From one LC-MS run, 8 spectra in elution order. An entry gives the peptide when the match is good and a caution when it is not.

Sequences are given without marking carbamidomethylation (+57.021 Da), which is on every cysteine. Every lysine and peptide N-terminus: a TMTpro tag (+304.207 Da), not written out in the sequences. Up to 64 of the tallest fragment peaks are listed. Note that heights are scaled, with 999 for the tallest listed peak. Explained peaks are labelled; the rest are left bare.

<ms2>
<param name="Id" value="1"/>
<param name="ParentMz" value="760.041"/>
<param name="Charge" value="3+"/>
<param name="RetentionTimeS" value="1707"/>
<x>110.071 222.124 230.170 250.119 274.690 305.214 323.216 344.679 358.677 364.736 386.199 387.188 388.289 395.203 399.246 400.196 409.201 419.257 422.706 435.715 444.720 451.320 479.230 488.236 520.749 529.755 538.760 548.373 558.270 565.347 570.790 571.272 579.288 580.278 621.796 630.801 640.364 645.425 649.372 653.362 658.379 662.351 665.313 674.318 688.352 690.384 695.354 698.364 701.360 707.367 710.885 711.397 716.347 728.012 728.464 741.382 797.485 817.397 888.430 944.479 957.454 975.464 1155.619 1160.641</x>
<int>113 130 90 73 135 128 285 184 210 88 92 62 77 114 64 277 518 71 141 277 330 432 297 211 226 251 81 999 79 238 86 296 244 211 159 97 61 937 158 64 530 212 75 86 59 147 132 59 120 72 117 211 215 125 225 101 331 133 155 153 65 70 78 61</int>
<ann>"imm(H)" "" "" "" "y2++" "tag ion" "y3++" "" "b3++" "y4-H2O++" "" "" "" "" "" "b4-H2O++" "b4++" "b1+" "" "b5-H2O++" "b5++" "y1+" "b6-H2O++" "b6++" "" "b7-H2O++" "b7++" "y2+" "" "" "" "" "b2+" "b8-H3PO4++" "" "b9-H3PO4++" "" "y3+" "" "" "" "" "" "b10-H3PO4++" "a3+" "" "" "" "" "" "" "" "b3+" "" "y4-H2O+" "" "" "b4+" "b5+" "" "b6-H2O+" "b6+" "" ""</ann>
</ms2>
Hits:
#1 NCHTASTT(ph)TSSTPPK: 0.45
#2 NCHTAST(ph)TTSSTPPK: 0.30
#3 NCHTASTTTSST(ph)PPK: 0.05
#4 NCHTASTTT(ph)SSTPPK: 0.05
The site of the modification is ambiguous.
Observed mass: 2277.101 Da

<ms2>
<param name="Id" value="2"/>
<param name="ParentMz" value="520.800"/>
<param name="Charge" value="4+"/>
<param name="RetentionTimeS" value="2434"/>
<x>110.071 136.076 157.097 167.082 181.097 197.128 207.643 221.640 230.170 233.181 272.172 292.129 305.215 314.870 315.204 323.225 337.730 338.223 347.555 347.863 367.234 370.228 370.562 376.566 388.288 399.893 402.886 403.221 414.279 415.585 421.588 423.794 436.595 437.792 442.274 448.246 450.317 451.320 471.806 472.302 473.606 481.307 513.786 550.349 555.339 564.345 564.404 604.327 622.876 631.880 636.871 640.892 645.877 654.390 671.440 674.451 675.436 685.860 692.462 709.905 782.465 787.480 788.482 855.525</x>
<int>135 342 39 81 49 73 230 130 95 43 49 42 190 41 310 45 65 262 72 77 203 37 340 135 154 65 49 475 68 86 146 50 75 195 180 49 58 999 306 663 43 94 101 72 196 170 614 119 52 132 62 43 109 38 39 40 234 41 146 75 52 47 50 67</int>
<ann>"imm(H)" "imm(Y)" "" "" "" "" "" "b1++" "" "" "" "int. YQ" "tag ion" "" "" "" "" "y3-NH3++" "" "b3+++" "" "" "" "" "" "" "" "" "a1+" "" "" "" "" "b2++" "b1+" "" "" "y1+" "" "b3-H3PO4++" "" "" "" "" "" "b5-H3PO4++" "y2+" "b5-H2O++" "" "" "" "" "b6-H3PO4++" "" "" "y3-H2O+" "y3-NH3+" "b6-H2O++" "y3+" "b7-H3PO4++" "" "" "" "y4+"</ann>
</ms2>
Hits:
#1 HKS(ph)PSYQIK: 0.85
#2 HKSPS(ph)YQIK: 0.10
The site of the modification is ambiguous.
Share of listed intensity explained: 52%; Observed mass: 2079.171 Da; Order not shown by the fragments: P4-S5

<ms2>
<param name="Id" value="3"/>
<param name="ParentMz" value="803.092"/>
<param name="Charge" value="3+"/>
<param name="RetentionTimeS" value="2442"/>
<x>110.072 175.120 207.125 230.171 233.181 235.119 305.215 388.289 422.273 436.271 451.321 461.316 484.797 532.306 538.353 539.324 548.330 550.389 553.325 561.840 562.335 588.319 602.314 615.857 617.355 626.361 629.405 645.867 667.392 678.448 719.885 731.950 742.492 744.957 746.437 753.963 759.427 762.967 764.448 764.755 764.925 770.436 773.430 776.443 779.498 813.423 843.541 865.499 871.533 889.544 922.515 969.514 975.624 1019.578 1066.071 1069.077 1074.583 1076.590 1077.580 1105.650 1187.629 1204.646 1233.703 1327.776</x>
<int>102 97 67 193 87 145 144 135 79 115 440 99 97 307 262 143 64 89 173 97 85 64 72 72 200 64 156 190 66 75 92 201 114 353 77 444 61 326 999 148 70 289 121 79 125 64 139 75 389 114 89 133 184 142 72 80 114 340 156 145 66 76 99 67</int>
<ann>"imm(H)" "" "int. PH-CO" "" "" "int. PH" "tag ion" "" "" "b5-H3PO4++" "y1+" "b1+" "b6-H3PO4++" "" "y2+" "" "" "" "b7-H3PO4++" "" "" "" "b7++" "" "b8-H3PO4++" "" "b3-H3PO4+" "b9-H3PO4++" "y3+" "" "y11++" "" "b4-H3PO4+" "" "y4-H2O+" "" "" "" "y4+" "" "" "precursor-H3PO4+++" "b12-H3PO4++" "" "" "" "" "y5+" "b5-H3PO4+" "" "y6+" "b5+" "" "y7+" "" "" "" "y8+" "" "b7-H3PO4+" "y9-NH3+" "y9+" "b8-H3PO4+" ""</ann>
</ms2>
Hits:
#1 RVS(ph)LEPHQGPGTPESK: 0.99
Share of listed intensity explained: 56%; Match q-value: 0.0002; Observed mass: 2406.254 Da; Order not shown by the fragments: V2-E5, P6-H7

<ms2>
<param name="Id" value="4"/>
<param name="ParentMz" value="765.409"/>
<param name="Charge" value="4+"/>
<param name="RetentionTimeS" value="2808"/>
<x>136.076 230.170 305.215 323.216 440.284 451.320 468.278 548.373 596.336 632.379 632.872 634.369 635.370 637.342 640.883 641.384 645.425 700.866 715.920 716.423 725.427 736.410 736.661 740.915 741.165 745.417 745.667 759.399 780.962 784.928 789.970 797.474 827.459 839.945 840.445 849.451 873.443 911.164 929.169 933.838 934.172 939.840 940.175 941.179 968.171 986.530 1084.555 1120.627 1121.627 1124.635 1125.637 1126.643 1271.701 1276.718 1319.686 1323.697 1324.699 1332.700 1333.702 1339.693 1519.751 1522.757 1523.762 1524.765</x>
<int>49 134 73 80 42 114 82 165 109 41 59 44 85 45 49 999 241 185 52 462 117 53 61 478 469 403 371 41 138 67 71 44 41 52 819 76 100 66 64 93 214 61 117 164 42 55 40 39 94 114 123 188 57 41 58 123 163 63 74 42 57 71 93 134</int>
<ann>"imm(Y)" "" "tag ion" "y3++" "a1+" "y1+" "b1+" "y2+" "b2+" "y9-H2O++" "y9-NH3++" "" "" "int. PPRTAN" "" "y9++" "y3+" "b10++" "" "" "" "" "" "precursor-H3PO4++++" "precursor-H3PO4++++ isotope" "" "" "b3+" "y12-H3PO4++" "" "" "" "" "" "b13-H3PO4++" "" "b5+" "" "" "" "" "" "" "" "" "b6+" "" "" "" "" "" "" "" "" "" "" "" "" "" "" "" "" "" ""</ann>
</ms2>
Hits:
#1 YQYGGLNSGRPVT(ph)PPRTANPPK: 0.85
Share of listed intensity explained: 49%; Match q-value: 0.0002; Observed mass: 3057.607 Da; Order not shown by the fragments: N7-R10, P11-T13, P14-N19

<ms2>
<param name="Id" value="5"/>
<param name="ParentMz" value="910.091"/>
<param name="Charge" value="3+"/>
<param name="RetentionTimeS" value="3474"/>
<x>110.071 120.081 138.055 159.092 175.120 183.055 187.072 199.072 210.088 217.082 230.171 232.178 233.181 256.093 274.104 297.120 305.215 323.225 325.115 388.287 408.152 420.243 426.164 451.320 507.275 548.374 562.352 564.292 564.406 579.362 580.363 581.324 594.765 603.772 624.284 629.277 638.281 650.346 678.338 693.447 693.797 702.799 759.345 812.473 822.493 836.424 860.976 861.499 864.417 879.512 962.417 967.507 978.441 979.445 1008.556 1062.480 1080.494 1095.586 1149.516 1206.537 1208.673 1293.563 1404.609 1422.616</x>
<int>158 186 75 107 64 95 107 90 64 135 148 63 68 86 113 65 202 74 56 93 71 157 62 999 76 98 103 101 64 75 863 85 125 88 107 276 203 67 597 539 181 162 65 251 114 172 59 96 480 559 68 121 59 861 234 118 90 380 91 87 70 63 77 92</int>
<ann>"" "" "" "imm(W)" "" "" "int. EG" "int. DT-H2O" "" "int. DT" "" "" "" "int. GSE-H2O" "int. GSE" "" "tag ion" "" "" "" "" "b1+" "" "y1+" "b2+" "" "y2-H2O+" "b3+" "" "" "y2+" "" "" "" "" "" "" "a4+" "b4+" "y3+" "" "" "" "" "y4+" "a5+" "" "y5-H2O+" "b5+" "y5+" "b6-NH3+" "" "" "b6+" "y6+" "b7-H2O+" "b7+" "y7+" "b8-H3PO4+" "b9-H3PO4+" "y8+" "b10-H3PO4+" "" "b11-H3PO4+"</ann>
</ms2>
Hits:
#1 DSGNWDTS(ph)GSELSEGELEK: 0.90
#2 DSGNWDTSGS(ph)ELSEGELEK: 0.05
The site of the modification is ambiguous.
Share of listed intensity explained: 70%; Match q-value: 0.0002; Observed mass: 2727.251 Da; Order not shown by the fragments: S8-E11

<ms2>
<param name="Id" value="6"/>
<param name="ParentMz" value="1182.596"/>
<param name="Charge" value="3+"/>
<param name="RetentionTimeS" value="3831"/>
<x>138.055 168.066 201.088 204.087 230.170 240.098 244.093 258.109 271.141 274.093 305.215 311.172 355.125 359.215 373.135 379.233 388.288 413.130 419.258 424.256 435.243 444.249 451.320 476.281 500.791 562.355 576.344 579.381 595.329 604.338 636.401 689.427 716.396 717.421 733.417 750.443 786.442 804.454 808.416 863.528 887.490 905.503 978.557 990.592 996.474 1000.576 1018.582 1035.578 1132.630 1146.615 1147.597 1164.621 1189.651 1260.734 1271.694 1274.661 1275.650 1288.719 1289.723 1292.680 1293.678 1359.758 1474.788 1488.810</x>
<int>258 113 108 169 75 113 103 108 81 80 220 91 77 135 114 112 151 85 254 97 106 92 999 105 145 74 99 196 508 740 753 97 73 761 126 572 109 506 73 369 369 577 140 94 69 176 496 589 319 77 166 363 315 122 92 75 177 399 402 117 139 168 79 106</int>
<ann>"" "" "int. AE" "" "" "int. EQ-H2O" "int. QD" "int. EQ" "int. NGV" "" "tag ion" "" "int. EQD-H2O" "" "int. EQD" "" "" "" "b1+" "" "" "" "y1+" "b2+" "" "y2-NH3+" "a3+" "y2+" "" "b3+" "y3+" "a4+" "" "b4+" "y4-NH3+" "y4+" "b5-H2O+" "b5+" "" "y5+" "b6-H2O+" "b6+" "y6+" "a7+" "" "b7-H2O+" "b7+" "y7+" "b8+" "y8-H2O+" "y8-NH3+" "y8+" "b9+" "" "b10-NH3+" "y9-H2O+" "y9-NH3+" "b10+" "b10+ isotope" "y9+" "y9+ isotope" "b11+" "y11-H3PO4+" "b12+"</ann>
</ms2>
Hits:
#1 NGQLSTINGVAEQDELS(ph)LQEGDLNGQK: 0.99
Share of listed intensity explained: 83%; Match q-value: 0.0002; Observed mass: 3544.766 Da; Order not shown by the fragments: Q13-L18

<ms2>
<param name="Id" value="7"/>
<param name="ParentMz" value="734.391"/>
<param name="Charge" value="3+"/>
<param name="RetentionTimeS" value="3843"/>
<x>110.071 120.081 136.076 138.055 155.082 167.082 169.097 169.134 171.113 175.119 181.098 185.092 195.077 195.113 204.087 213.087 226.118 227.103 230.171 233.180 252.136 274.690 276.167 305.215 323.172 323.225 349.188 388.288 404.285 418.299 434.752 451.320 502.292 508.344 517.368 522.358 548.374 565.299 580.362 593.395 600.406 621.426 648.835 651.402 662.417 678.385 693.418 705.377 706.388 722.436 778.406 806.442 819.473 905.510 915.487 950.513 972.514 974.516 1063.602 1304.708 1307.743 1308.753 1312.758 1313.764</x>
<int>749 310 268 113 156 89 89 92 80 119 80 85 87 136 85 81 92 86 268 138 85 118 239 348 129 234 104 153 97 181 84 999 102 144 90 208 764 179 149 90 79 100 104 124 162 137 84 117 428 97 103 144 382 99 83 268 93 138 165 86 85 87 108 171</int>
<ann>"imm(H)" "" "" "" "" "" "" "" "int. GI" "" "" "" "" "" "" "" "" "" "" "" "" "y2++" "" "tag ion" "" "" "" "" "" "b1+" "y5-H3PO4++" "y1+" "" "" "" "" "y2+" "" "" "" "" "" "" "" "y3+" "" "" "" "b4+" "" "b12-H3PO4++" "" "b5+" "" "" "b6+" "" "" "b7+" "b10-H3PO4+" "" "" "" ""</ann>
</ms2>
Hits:
#1 LCAGIMITAS(ph)HNPK: 0.95
Share of listed intensity explained: 44%; Observed mass: 2200.151 Da; Order not shown by the fragments: C2-G4, T8-H11

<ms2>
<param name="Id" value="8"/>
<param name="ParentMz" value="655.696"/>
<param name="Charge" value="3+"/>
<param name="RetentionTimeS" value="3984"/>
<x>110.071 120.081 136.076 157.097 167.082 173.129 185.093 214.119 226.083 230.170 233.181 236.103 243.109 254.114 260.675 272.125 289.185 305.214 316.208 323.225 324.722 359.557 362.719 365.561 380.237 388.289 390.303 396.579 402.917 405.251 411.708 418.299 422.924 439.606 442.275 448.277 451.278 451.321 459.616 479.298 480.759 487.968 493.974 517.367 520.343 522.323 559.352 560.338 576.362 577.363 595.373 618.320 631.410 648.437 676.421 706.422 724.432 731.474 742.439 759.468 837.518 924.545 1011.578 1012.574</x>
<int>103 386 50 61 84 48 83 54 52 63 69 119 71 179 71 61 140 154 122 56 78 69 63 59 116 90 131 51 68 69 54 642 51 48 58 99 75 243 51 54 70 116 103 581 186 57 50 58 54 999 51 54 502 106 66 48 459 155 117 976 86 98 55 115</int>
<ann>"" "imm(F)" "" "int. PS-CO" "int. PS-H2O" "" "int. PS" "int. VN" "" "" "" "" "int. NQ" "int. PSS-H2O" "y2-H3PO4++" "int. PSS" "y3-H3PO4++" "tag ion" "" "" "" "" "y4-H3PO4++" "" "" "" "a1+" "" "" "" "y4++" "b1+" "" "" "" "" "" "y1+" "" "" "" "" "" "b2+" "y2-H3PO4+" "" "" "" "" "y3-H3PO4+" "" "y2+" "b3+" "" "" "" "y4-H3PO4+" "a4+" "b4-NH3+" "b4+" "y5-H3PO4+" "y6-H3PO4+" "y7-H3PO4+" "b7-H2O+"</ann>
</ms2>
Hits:
#1 IVNQPSSLFGS(ph)K: 0.99
Share of listed intensity explained: 73%; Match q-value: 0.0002; Observed mass: 1964.066 Da; Order not shown by the fragments: P5-L8, F9-G10

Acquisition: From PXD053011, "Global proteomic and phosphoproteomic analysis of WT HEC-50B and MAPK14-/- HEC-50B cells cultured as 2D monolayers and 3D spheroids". The sample is from Homo sapiens. Sample conditions: strain: HEC-50B; material: cells; time: 12 days culture; extract: phosphopeptides (Fe-NTA enrichment); mixed conditions: wild type and MAPK14 knockout, 2D monolayer and 3D spheroid; fraction: 3. The protease here was trypsin. Data were collected with HCD fragmentation on Orbitrap Exploris 480.